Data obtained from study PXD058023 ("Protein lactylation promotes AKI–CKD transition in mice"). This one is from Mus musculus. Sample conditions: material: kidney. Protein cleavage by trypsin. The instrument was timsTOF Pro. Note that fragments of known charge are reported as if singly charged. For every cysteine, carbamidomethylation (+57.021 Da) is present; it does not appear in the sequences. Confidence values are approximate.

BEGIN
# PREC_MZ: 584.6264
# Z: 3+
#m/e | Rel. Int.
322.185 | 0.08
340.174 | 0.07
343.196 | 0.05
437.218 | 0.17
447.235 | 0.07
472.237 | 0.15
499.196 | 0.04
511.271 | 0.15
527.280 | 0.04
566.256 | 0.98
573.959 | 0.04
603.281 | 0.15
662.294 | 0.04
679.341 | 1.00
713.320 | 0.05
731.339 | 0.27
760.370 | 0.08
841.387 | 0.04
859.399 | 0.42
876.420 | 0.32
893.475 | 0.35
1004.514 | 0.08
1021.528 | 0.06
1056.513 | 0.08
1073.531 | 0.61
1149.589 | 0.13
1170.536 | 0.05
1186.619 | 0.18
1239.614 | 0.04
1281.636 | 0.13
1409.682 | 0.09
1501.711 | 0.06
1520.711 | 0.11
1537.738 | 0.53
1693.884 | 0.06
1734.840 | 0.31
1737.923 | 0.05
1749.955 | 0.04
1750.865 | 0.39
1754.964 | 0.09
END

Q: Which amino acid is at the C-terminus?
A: Arginine (R).

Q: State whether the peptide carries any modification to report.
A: Yes: hydroxyisobutyrylation on K8.

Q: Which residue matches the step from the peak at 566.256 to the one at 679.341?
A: Subtraction gives 113.085, which matches the residue mass of leucine or isoleucine (L/I) (113.084).

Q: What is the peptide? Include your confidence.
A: TIQEMQQK(hib)LEDFR [fairly high, 90%]

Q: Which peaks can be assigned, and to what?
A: 322.185 = y2 | 340.174 = y5²⁺ | 343.196 = b3 | 437.218 = y3 | 447.235 = y6²⁺ | 472.237 = b4 | 511.271 = y7²⁺ | 566.256 = y4 | 603.281 = b5 | 679.341 = y5 | 713.320 = b6-H2O | 731.339 = b6 | 760.370 = y11-H2O²⁺ | 841.387 = b7-H2O | 859.399 = b7 | 893.475 = y6 | 1004.514 = y7-NH3 | 1021.528 = y7 | 1056.513 = b8-NH3 | 1073.531 = b8 | 1149.589 = y8 | 1186.619 = b9 | 1409.682 = y10 | 1520.711 = y11-NH3 | 1537.738 = y11

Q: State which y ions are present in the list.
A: y2, y3, y4, y5, y6, y7, y8, y10 and y11.

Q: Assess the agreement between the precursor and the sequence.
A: From the calculated m/z, 584.6259, an error of +0.8 ppm follows.

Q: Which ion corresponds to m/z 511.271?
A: Assignment for m/z 511.271: y7²⁺, i.e. the last 7 residues (QKLEDFR), charge 2+.